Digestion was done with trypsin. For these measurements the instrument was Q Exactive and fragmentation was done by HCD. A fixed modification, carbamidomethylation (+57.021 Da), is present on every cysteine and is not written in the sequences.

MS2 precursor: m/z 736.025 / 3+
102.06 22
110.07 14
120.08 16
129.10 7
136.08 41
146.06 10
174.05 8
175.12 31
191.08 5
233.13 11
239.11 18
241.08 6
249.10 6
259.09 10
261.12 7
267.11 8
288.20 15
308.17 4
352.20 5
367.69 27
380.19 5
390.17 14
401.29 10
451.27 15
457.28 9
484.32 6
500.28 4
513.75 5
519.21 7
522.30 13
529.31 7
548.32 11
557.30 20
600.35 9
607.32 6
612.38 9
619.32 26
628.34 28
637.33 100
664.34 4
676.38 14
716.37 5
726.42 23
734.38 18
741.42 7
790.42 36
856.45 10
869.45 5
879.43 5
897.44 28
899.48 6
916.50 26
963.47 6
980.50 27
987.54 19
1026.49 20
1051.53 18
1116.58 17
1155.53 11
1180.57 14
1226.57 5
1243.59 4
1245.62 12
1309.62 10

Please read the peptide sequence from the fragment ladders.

With m/z 736.025 and charge 3+, the precursor has a neutral mass of 2205.053 Da.

Start at 19.018 (water plus a proton) and follow the y series from the C-terminus:
y1 175.12: +156.10 = R
y2 288.20: +113.08 = L/I
y3 401.29: +113.09 = L/I
y4 548.32: +147.03 = M(+15.99)
y5 676.38: +128.06 = Q
y6 790.42: +114.04 = N
y7 980.50: +190.08 = W(+3.99)
y8 1051.53: +71.03 = A
y9 1180.57: +129.04 = E
y10 1309.62: +129.05 = E
From the last y ion to the whole peptide (MH+): 896.44 = unidentified residues

b series, N-terminal end first, starting from the mass of a proton (1.007):
b2 239.11: +238.10 = maybe H + T; order not shown
b3 352.20: +113.09 = L/I
b4 451.27: +99.07 = V
b5 522.30: +71.03 = A
b6 637.33: +115.03 = D
b7 734.38: +97.05 = P
b8 897.44: +163.06 = Y
b9 1026.49: +129.05 = E
b10 1155.53: +129.04 = E
b11 1226.57: +71.04 = A

What the steps support is <gap 238.10>LVADPYEEAW(+3.99)NQM(+15.99)LLR; they leave the rest open. L is written for L/I.

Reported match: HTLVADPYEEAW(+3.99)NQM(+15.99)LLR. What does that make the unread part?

The gap of 238.10 is HT, calculated 238.107.
The whole peptide comes to 2205.052 Da, against 2205.053 measured.

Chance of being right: 0.90
Fragment annotation: E immonium (102.06), H immonium (110.07), Y immonium (136.08), y1 (175.12), int(PY-CO) (233.13), b2 (239.11), int(EE-H2O) (241.08), int(EE) (259.09), int(PY) (261.12), y2 (288.20), b3 (352.20), b7²⁺ (367.69), int(PYE) (390.17), y3 (401.29), b4 (451.27), y4-CH4SO (484.32), b9²⁺ (513.75), int(PYEE) (519.21), b5 (522.30), y4 (548.32), y5-CH4SO (612.38), b6-H2O (619.32), b6 (637.33), y5 (676.38), b7-H2O (716.37), y6-CH4SO (726.42), b7 (734.38), y6 (790.42), a8 (869.45), b8-H2O (879.43), b8 (897.44), y7-CH4SO (916.50), y7-NH3 (963.47), y7 (980.50), y8-CH4SO (987.54), b9 (1026.49), y8 (1051.53), y9-CH4SO (1116.58), b10 (1155.53), y9 (1180.57), b11 (1226.57), y10-CH4SO (1245.62), y10 (1309.62)